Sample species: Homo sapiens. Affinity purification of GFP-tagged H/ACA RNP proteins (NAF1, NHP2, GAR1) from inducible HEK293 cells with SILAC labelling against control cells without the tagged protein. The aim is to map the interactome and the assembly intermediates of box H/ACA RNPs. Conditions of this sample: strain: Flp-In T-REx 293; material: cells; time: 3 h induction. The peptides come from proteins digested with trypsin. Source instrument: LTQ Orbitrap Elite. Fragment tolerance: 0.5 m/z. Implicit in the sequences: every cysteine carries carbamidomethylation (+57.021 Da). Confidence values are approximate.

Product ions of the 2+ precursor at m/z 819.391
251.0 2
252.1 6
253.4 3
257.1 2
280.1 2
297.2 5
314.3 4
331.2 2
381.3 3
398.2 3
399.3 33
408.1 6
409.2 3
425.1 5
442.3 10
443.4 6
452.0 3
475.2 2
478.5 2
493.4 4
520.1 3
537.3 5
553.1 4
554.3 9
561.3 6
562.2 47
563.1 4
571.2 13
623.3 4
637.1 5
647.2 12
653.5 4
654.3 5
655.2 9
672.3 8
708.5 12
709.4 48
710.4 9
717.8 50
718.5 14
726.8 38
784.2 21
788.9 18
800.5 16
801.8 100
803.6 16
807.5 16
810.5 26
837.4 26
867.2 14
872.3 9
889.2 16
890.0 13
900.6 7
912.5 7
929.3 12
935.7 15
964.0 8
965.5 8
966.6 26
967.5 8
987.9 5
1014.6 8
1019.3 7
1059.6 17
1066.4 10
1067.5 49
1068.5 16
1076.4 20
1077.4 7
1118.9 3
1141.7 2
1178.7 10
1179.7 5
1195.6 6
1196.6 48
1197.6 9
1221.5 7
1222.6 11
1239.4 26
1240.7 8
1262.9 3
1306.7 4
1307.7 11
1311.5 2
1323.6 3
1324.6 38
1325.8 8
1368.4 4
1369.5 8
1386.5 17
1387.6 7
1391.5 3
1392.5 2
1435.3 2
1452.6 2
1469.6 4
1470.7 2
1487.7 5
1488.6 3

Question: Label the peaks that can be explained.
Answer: 252.1 is y2, 399.3 is y3, 562.2 is y4, 709.4 is y5, 837.4 is y6, 966.6 is y7, 1067.5 is y8, 1196.6 is y9, 1324.6 is y10, 1452.6 is y11, 726.8 is y11^2, 314.3 is b3, 442.3 is b4, 571.2 is b5, 672.3 is b6, 929.3 is b8, 1076.4 is b9, 1239.4 is b10, 1386.5 is b11, 1487.7 is b12, 381.3 is y3-18, 1306.7 is y10-18, 717.8 is y11-18^2, 297.2 is b3-17, 425.1 is b4-17, 553.1 is b5-18, 554.3 is b5-17, 655.2 is b6-17, 1221.5 is b10-18, 1222.6 is b10-17, 1369.5 is b11-17, 1469.6 is b12-18, 784.2 is y12^2 or b7-17, 810.5 is precursor-18^2, 563.1 is y4+i, 710.4 is y5+i, 967.5 is y7+i, 1068.5 is y8+i, 1077.4 is b9+i, 1197.6 is y9+i, 1387.6 is b11+i, 1488.6 is b12+i

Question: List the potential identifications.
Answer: ANQQETEQFYFTK[Label:2H(4)]
Match probability: 0.99

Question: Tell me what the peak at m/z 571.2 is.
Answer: Peak at m/z 571.2, assigned b5: the first 5 residues (ANQQE), charge 1+.

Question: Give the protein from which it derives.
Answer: SLIT-ROBO Rho GTPase-activating protein 2 (SRGAP2, O75044), residues 441 to 453.

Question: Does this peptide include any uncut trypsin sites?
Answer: It has none.